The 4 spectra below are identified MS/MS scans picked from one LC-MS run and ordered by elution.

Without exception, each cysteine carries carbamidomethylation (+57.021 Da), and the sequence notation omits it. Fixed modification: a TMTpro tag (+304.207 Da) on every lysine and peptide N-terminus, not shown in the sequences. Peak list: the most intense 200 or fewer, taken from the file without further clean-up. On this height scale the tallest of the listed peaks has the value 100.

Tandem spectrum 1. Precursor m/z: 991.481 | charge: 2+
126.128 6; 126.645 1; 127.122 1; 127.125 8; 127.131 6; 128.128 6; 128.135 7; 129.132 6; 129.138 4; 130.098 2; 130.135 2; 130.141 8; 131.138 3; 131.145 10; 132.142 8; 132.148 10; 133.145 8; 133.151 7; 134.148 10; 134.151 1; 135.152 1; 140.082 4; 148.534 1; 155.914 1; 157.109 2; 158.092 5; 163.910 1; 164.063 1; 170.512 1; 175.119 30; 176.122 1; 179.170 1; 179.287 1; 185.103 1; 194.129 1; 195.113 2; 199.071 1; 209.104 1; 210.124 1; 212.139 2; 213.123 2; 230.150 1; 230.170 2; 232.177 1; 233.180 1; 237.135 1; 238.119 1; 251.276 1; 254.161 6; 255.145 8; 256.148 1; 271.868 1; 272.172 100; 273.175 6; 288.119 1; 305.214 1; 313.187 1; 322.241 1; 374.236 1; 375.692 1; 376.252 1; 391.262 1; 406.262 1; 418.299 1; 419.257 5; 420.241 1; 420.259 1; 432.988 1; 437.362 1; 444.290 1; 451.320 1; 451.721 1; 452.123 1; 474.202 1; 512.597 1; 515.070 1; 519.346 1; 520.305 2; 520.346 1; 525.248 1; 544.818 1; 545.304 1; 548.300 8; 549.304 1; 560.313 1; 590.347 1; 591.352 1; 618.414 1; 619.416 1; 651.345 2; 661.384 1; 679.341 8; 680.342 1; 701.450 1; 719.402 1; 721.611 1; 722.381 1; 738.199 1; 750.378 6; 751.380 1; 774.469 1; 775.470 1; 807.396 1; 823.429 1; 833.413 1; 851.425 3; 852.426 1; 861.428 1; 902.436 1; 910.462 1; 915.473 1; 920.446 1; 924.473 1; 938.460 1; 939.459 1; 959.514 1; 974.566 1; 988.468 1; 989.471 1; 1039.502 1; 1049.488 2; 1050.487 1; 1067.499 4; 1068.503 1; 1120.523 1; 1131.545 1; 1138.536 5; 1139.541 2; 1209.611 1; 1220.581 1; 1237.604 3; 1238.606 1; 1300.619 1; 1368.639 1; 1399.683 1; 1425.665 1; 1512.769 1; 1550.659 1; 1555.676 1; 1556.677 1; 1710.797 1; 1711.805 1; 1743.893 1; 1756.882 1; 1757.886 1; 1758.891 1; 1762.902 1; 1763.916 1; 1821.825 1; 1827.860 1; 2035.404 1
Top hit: NEMATSEAVMGLGDPR 0.99
Assignments:
- 175.119: y1
- 272.172: y2
- 915.473: y9
- 1131.545: y11
- 419.257: b1
- 548.300: b2
- 679.341: b3
- 750.378: b4
- 851.425: b5
- 938.460: b6
- 1067.499: b7
- 1138.536: b8
- 1237.604: b9
- 1368.639: b10
- 1425.665: b11
- 1710.797: b14
- 157.109: y1-H2O
- 158.092: y1-NH3
- 254.161: y2-H2O
- 255.145: y2-NH3
- 833.413: b5-H2O
- 920.446: b6-H2O
- 1049.488: b7-H2O
- 1120.523: b8-H2O
- 1220.581: b9-NH3
- 391.262: a1
- 520.305: a2
- 651.345: a3
- 722.381: a4
- 823.429: a5
- 910.462: a6
- 1039.502: a7
- 1209.611: a9
- 288.119: internal-SEA
- 305.214: cleaved tag
- 126.128: reporter
- 127.122: reporter
- 127.125: reporter
- 127.131: reporter
- 128.128: reporter
- 128.135: reporter
- 129.132: reporter
- 129.138: reporter
- 130.135: reporter
- 130.141: reporter
- 131.138: reporter
- 131.145: reporter
- 132.142: reporter
- 132.148: reporter
- 133.145: reporter
- 133.151: reporter
- 134.148: reporter
- 134.151: reporter
- 135.152: reporter
- 176.122: y1 iso1
- 256.148: y2-NH3 iso1
- 273.175: y2 iso1
- 420.259: b1 iso1
- 549.304: b2 iso1
- 680.342: b3 iso1
- 751.380: b4 iso1
- 852.426: b5 iso1
- 939.459: b6 iso1
- 1050.487: b7-H2O iso1
- 1068.503: b7 iso1
- 1139.541: b8 iso1
- 1238.606: b9 iso1
- 1711.805: b14 iso1

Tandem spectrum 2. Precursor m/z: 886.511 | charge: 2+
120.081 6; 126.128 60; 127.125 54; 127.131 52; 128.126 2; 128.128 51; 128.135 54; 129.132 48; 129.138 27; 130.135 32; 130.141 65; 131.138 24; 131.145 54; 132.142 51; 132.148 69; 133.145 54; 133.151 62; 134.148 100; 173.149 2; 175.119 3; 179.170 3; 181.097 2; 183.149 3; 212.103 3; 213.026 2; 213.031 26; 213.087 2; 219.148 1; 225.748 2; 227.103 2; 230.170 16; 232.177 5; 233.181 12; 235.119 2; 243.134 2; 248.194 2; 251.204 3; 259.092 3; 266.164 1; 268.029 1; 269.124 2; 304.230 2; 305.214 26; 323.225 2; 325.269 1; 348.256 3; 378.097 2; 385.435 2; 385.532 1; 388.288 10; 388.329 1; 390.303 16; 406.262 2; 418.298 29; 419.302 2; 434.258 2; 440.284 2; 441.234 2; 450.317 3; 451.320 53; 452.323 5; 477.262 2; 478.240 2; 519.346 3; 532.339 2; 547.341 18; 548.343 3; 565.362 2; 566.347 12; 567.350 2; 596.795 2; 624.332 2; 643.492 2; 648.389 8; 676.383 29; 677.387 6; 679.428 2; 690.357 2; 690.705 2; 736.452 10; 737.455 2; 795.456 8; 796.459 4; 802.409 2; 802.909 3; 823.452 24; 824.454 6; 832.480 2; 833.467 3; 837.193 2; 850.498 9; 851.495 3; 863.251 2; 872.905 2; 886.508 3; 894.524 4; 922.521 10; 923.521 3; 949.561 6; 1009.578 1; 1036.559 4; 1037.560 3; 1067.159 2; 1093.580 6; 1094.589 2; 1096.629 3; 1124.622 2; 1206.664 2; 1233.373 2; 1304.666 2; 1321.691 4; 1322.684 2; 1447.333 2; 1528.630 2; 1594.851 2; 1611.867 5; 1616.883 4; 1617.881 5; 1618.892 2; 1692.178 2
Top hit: LEEFVNGLDK 0.99
Assignments:
- 451.320: y1
- 566.347: y2
- 679.428: y3
- 736.452: y4
- 850.498: y5
- 949.561: y6
- 1096.629: y7
- 418.298: b1
- 547.341: b2
- 676.383: b3
- 823.452: b4
- 922.521: b5
- 1036.559: b6
- 1093.580: b7
- 1206.664: b8
- 1321.691: b9
- 832.480: y5-H2O
- 833.467: y5-NH3
- 1304.666: b9-NH3
- 390.303: a1
- 519.346: a2
- 648.389: a3
- 795.456: a4
- 894.524: a5
- 886.508: precursor²⁺
- 259.092: internal-EE
- 120.081: imm F
- 305.214: cleaved tag
- 126.128: reporter
- 127.125: reporter
- 127.131: reporter
- 128.126: reporter
- 128.128: reporter
- 128.135: reporter
- 129.132: reporter
- 129.138: reporter
- 130.135: reporter
- 130.141: reporter
- 131.138: reporter
- 131.145: reporter
- 132.142: reporter
- 132.148: reporter
- 133.145: reporter
- 133.151: reporter
- 134.148: reporter
- 419.302: b1 iso1
- 452.323: y1 iso1
- 548.343: b2 iso1
- 567.350: y2 iso1
- 677.387: b3 iso1
- 737.455: y4 iso1
- 796.459: a4 iso1
- 824.454: b4 iso1
- 851.495: y5 iso1
- 923.521: b5 iso1
- 1037.560: b6 iso1
- 1094.589: b7 iso1
- 1322.684: b9 iso1

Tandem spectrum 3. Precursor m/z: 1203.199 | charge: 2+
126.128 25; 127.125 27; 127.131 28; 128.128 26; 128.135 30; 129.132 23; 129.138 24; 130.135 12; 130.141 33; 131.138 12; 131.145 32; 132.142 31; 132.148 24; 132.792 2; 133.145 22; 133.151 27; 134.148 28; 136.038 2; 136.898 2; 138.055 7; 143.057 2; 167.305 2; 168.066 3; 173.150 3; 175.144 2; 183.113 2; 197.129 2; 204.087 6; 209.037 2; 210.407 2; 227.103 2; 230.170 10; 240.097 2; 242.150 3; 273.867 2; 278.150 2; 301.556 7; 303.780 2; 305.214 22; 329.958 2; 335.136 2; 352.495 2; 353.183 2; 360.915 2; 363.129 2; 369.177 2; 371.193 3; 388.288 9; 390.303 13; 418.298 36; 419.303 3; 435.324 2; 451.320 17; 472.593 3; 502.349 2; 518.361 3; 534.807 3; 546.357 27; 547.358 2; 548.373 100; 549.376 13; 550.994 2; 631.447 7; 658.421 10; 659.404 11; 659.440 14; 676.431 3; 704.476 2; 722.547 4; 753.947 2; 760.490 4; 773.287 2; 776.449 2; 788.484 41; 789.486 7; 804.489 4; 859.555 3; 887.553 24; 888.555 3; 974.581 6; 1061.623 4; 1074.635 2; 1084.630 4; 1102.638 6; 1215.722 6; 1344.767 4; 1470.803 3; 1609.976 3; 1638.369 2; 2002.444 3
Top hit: LQLEVSQLEGSLQQPK 0.99
Assignments:
- 451.320: y1
- 548.373: y2
- 676.431: y3
- 804.489: y4
- 1061.623: y7
- 418.298: b1
- 546.357: b2
- 659.440: b3
- 788.484: b4
- 887.553: b5
- 974.581: b6
- 1102.638: b7
- 1215.722: b8
- 1344.767: b9
- 658.421: y3-H2O
- 659.404: y3-NH3
- 1084.630: b7-H2O
- 1470.803: b11-H2O
- 390.303: a1
- 518.361: a2
- 631.447: a3
- 760.490: a4
- 859.555: a5
- 242.150: internal-QL
- 353.183: internal-QLE-H2O
- 371.193: internal-QLE
- 305.214: cleaved tag
- 126.128: reporter
- 127.125: reporter
- 127.131: reporter
- 128.128: reporter
- 128.135: reporter
- 129.132: reporter
- 129.138: reporter
- 130.135: reporter
- 130.141: reporter
- 131.138: reporter
- 131.145: reporter
- 132.142: reporter
- 132.148: reporter
- 133.145: reporter
- 133.151: reporter
- 134.148: reporter
- 419.303: b1 iso1
- 547.358: b2 iso1
- 549.376: y2 iso1
- 789.486: b4 iso1
- 888.555: b5 iso1

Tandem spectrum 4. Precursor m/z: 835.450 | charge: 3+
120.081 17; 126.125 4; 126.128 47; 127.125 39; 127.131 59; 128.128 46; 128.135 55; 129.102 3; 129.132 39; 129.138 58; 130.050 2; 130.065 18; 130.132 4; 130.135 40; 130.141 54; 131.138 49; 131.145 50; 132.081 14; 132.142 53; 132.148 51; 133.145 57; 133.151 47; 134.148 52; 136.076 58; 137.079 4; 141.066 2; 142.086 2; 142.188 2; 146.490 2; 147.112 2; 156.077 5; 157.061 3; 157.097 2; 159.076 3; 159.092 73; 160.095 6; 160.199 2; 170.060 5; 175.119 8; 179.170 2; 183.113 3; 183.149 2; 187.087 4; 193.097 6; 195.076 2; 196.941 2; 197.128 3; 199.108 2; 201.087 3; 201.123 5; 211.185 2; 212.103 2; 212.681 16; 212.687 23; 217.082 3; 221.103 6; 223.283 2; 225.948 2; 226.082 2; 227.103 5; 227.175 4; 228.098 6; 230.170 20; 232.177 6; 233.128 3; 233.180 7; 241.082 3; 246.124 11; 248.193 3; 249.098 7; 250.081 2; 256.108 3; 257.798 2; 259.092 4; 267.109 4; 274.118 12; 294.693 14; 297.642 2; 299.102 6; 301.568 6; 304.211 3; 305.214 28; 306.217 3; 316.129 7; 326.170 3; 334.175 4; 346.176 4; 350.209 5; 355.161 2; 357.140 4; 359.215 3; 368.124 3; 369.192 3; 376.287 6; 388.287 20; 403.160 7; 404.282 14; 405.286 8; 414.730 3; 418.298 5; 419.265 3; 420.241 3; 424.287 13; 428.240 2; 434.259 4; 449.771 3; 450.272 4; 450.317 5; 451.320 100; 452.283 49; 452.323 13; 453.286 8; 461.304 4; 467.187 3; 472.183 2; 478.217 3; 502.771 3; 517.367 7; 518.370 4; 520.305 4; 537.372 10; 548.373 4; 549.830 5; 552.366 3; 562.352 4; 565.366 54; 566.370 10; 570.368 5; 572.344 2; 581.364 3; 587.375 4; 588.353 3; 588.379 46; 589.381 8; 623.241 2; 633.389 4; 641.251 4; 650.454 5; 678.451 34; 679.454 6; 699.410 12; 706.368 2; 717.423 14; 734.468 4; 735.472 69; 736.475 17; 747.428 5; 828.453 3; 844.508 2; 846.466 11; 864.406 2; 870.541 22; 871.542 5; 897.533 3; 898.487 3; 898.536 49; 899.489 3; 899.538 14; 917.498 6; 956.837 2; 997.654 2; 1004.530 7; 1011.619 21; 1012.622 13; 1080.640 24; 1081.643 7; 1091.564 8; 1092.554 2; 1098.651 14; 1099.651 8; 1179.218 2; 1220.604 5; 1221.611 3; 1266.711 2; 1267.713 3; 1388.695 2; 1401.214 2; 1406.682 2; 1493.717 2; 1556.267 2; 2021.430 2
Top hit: FLLGYLSWESSAEEHK 0.99
Assignments:
- 451.320: y1
- 588.379: y2
- 294.693: y2²⁺
- 717.423: y3
- 359.215: y3²⁺
- 846.466: y4
- 917.498: y5
- 1004.530: y6
- 502.771: y6²⁺
- 1091.564: y7
- 1220.604: y8
- 1406.682: y9
- 1493.717: y10
- 452.283: b1
- 565.366: b2
- 678.451: b3
- 735.472: b4
- 898.536: b5
- 1011.619: b6
- 1098.651: b7
- 570.368: y2-H2O
- 699.410: y3-H2O
- 350.209: y3-H2O²⁺
- 828.453: y4-H2O
- 414.730: y4-H2O²⁺
- 899.489: y5-H2O
- 1080.640: b7-H2O
- 1266.711: b8-H2O
- 424.287: a1
- 537.372: a2
- 650.454: a3
- 870.541: a5
- 141.066: internal-SA-H2O
- 159.076: internal-SA
- 183.113: internal-LS-H2O
- 201.087: internal-AE
- 201.123: internal-LS
- 217.082: internal-ES
- 227.175: internal-LL
- 241.082: internal-EE-H2O
- 246.124: internal-SW-CO
- 249.098: internal-EH-H2O
- 256.108: internal-SW-H2O
- 259.092: internal-EE
- 267.109: internal-EH
- 274.118: internal-SW
- 316.129: internal-WE
- 334.175: internal-LGY
- 403.160: internal-SWE
- 467.187: internal-AEEH
- 120.081: imm F
- 136.076: imm Y
- 159.092: imm W
- 305.214: cleaved tag
- 126.125: reporter
- 126.128: reporter
- 127.125: reporter
- 127.131: reporter
- 128.128: reporter
- 128.135: reporter
- 129.132: reporter
- 129.138: reporter
- 130.132: reporter
- 130.135: reporter
- 130.141: reporter
- 131.138: reporter
- 131.145: reporter
- 132.142: reporter
- 132.148: reporter
- 133.145: reporter
- 133.151: reporter
- 134.148: reporter
- 137.079: imm Y iso1
- 160.095: imm W iso1
- 306.217: cleaved tag iso1
- 452.323: y1 iso1
- 453.286: b1 iso1
- 566.370: b2 iso1
- 589.381: y2 iso1
- 679.454: b3 iso1
- 736.475: b4 iso1
- 871.542: a5 iso1
- 899.538: b5 iso1
- 1012.622: b6 iso1
- 1081.643: b7-H2O iso1
- 1099.651: b7 iso1
- 1221.611: y8 iso1
- 1267.713: b8-H2O iso1

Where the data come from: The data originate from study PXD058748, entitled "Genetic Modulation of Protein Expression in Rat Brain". The sample derives from Rattus norvegicus. Brain proteomes of two parental rat strains and 29 HXB/BXH recombinant inbred strains were profiled by TMT-based proteomics to map genetic regulation of protein expression. Runs are fractions of pooled TMT-labelled samples, so individual strains are mixed within each run. Sample details: material: whole brain. The proteins underwent trypsin digestion. Instrument and fragmentation method: Orbitrap Fusion, HCD.